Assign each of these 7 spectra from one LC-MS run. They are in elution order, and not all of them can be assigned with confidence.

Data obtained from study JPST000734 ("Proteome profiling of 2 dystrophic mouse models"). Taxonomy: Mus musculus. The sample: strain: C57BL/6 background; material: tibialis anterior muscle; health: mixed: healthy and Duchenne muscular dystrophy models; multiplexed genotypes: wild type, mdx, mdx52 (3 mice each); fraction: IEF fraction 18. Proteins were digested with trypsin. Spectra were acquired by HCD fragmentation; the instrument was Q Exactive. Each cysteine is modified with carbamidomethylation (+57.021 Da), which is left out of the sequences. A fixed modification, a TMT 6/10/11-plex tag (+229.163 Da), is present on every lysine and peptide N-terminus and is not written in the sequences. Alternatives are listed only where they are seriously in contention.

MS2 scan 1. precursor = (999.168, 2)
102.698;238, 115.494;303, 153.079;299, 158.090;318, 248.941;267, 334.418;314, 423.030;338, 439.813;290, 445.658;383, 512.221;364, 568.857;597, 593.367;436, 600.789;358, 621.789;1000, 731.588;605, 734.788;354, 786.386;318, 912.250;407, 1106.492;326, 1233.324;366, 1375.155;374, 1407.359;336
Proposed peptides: not identified
Neutral mass: 1996.321 Da

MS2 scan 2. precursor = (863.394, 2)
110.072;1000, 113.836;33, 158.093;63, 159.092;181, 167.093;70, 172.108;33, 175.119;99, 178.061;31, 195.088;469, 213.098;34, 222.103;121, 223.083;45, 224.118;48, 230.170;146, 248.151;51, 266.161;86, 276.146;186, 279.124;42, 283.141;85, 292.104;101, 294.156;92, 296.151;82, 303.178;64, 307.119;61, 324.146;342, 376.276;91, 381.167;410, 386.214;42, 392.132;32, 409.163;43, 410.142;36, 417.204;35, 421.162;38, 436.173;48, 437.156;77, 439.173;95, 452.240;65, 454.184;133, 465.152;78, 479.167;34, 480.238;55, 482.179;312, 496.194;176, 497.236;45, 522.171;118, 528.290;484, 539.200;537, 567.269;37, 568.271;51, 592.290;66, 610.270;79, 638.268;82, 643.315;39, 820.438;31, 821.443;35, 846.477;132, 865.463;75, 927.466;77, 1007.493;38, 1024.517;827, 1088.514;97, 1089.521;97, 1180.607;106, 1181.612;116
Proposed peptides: unassigned
Neutral mass: 1724.773 Da

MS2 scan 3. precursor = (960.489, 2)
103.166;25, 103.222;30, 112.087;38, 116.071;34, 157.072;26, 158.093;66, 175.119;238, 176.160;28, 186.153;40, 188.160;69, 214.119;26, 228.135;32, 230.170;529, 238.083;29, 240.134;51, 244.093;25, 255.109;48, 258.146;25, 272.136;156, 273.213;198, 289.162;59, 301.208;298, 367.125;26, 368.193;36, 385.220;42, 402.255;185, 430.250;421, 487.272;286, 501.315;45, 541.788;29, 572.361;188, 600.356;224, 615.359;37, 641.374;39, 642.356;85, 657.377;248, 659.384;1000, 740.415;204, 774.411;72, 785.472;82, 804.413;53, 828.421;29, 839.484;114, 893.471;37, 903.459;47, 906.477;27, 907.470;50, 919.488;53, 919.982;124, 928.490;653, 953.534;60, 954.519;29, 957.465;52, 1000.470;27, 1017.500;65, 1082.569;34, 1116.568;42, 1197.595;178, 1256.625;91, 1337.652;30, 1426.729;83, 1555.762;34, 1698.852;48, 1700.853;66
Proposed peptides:
1) AEGLGM(+15.99)VNEDGTVINR, 99%
Neutral mass: 1918.963 Da
Ions assigned: 175.119 y1 +R; 289.162 y2 +N; 501.315 y4 +VI; 659.384 y6 +GT; 774.411 y7 +D; 903.459 y8 +E; 1017.500 y9 +N; 1116.568 y10 +V; 301.208 b1 +A; 430.250 b2 +E; 487.272 b3 +G; 600.356 b4 +L; 657.377 b5 +G; 804.413 b6 +M(+15.99); 158.093 y1-NH3; 272.136 y2-NH3; 385.220 y3-NH3; 641.374 y6-H2O; 642.356 y6-NH3; 1000.470 y9-NH3; 1256.625 y12-CH4SO; 1426.729 y14-CH4SO; 740.415 b6-CH4SO; 839.484 b7-CH4SO; 1082.569 b9-CH4SO; 1197.595 b10-CH4SO; 273.213 a1; 402.255 a2; 572.361 a4; 928.490 parent-CH4SO 2+; 214.119 internal-VN; 228.135 internal-IN; 240.134 internal-GTV-H2O; 244.093 internal-NE; 258.146 internal-GTV; 112.087 imm. R-NH3; 230.170 tag ion

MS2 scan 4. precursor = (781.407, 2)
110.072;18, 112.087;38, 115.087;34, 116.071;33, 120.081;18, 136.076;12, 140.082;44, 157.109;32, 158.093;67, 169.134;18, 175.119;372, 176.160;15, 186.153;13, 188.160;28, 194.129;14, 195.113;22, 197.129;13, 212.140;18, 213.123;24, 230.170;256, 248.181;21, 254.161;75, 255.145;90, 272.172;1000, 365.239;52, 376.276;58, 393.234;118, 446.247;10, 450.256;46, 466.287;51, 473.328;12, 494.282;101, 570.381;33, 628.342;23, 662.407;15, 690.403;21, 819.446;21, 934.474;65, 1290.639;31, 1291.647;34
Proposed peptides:
1) YTPVEDLQDPR, 99%
Neutral mass: 1560.799 Da
Ions assigned: 175.119 y1 +R; 272.172 y2 +P; 628.342 y5 +LQD; 393.234 b1 +Y; 494.282 b2 +T; 690.403 b4 +PV; 819.446 b5 +E; 934.474 b6 +D; 1290.639 b9 +LQD; 157.109 y1-H2O; 158.093 y1-NH3; 254.161 y2-H2O; 255.145 y2-NH3; 365.239 a1; 466.287 a2; 662.407 a4; 169.134 internal-PV-CO; 197.129 internal-PV; 112.087 imm. R-NH3; 136.076 imm. Y; 230.170 tag ion; 1291.647 b9 isotope

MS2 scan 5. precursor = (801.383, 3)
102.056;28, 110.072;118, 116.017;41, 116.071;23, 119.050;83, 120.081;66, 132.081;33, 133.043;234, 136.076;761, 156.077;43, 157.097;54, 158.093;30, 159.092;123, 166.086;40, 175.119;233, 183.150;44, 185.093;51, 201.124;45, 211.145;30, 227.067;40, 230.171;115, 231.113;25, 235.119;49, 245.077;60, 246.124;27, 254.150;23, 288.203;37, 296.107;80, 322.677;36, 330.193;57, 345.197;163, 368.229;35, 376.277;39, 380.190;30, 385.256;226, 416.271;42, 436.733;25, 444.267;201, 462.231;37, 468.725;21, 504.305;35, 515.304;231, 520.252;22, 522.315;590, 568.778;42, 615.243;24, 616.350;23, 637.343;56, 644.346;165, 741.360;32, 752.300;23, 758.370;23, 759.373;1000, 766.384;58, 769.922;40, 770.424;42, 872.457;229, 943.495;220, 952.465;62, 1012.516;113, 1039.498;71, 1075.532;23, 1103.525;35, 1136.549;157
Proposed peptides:
1) DVAEDLACYPSWEDHPLR, 99%
Neutral mass: 2401.127 Da
Ions assigned: 175.119 y1 +R; 288.203 y2 +L; 385.256 y3 +P; 522.315 y4 +H; 637.343 y5 +D; 766.384 y6 +E; 952.465 y7 +W; 1039.498 y8 +S; 520.252 y8 2+; 1136.549 y9 +P; 568.778 y9 2+; 345.197 b1 +D; 444.267 b2 +V; 515.304 b3 +A; 644.346 b4 +E; 759.373 b5 +D; 872.457 b6 +L; 943.495 b7 +A; 1103.525 b8 +C; 158.093 y1-NH3; 368.229 y3-NH3; 504.305 y4-H2O; 741.360 b5-H2O; 416.271 a2; 616.350 a4; 1075.532 a8; 157.097 internal-PS-CO; 183.150 internal-PL-CO; 185.093 internal-PS; 211.145 internal-PL; 227.067 internal-ED-H2O; 235.119 internal-HP; 245.077 internal-ED; 615.243 internal-PSWED; 752.300 internal-PSWEDH; 102.056 imm. E; 110.072 imm. H; 133.043 imm. C(cam); 136.076 imm. Y; 159.092 imm. W; 230.171 tag ion

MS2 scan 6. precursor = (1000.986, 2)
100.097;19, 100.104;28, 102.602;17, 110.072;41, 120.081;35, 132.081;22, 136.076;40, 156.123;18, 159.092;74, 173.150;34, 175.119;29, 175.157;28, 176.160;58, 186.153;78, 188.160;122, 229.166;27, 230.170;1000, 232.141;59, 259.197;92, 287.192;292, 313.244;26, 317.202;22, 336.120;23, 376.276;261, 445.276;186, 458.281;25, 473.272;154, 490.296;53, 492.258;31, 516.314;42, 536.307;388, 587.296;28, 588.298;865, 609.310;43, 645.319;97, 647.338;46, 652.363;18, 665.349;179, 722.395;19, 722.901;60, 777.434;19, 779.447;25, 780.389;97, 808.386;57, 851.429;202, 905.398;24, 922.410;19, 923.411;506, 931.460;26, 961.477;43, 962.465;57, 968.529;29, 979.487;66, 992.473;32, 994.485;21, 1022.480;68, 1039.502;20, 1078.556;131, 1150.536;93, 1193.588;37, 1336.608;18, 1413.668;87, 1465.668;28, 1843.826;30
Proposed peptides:
1) GWDGYDVQWECK, 99%
Neutral mass: 1999.957 Da
Ions assigned: 376.276 y1 +K; 536.307 y2 +C; 665.349 y3 +E; 851.429 y4 +W; 979.487 y5 +Q; 1078.556 y6 +V; 1193.588 y7 +D; 1413.668 y9 +GY; 287.192 b1 +G; 473.272 b2 +W; 588.298 b3 +D; 645.319 b4 +G; 808.386 b5 +Y; 923.411 b6 +D; 1022.480 b7 +V; 1150.536 b8 +Q; 1336.608 b9 +W; 1465.668 b10 +E; 647.338 y3-H2O; 961.477 y5-H2O; 962.465 y5-NH3; 905.398 b6-H2O; 259.197 a1; 445.276 a2; 780.389 a5; 994.485 a7; 992.473 parent-NH3 2+; 336.120 internal-DGY; 136.076 imm. Y; 159.092 imm. W; 230.170 tag ion

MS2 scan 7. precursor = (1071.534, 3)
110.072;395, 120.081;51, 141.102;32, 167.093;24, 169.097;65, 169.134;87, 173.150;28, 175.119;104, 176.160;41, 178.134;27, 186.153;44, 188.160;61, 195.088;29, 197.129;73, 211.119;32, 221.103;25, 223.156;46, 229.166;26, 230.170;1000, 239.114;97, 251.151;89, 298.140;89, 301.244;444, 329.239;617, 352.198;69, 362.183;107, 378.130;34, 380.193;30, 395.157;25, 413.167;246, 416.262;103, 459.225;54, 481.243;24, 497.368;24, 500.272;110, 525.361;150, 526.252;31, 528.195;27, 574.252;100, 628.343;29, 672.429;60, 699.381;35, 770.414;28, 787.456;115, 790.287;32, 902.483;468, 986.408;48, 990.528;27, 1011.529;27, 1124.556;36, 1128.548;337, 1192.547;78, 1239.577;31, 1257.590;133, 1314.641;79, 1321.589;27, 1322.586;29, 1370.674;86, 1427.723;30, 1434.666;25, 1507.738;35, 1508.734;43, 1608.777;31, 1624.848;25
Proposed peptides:
1) VPVFDDPAEDLLTHLEPTCAAM(+15.99)EAAVR, 90%
Neutral mass: 3211.580 Da
Ions assigned: 175.119 y1 +R; 416.262 y4 +AAV; 1192.547 y11; 1321.589 y12 +E; 1434.666 y13 +L; 329.239 b1 +V; 525.361 b3 +PV; 672.429 b4 +F; 787.456 b5 +D; 902.483 b6 +D; 1314.641 b10; 1427.723 b11 +L; 628.343 y6-CH4SO; 699.381 y7-CH4SO; 770.414 y8-CH4SO; 1128.548 y11-CH4SO; 1257.590 y12-CH4SO; 1370.674 y13-CH4SO; 1507.738 y14-CH4SO; 1608.777 y15-CH4SO; 301.244 a1; 497.368 a3; 141.102 internal-PA-CO; 169.097 internal-PA; 169.134 internal-PV-CO; 197.129 internal-PV; 211.119 internal-TH-CO; 221.103 internal-TH-H2O; 223.156 internal-HL-CO; 239.114 internal-TH; 251.151 internal-HL; 298.140 internal-PAE; 352.198 internal-LTH; 362.183 internal-HLE-H2O; 378.130 internal-FDD; 380.193 internal-HLE; 413.167 internal-DPAE; 459.225 internal-PVFD; 481.243 internal-THLE; 526.252 internal-PAEDL; 574.252 internal-PVFDD; 110.072 imm. H; 120.081 imm. F; 230.170 tag ion; 1322.586 y12 isotope; 1508.734 y14-CH4SO isotope